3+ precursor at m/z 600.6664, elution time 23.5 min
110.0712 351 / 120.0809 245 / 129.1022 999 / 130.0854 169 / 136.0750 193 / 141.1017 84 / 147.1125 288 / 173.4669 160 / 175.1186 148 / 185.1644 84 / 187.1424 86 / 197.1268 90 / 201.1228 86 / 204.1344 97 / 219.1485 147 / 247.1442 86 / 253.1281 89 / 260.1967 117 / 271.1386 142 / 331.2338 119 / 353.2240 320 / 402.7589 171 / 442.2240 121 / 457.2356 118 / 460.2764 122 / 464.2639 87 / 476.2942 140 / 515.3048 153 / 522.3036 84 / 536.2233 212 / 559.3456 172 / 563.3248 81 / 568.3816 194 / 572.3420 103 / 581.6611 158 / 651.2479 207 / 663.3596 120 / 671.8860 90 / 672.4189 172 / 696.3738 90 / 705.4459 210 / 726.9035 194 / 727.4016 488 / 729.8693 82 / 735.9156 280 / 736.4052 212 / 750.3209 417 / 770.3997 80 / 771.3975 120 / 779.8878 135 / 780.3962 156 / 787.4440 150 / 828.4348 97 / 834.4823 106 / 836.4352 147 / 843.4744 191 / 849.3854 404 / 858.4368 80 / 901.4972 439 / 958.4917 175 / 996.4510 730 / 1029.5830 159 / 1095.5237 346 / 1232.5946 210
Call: SK(+114.04)QEALKNDLVEALK (prob. 99%)
Mods: a diglycine remnant of ubiquitin on K2 | Molecular formula: C77H134N22O27 | Backbone bonds with an ion: 9 of 14 | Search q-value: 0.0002 | Precursor neutral mass: 1798.977 Da | Order not shown by the fragments: S1-K2, E4-L6, N8-L10
Annotated peaks:
ion	m/z
y1-H2O	129.1022
y1-NH3	130.0854
y1	147.1125
y2	260.1967
y3	331.2338
y4	460.2764
y9 2+	515.3048
y5	559.3456
y10-NH3 2+	563.3248
y12 2+	671.8860
y13-H2O 2+	726.9035
y13-NH3 2+	727.4016
y13 2+	735.9156
b6	771.3975
y8	901.4972
y9	1029.5830

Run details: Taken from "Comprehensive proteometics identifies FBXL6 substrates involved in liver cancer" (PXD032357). The sample was prepared from Mus musculus. Tissue ground in liquid nitrogen, lysed in 8 M urea with protease inhibitors and sonicated; proteins digested and ubiquitinated peptides enriched for label-free quantitative ubiquitomics on an Orbitrap Fusion. Conditions of this sample: material: liver tissue; health: hepatocellular carcinoma. Digestion was done with trypsin. Spectra were recorded on Orbitrap Fusion using HCD fragmentation.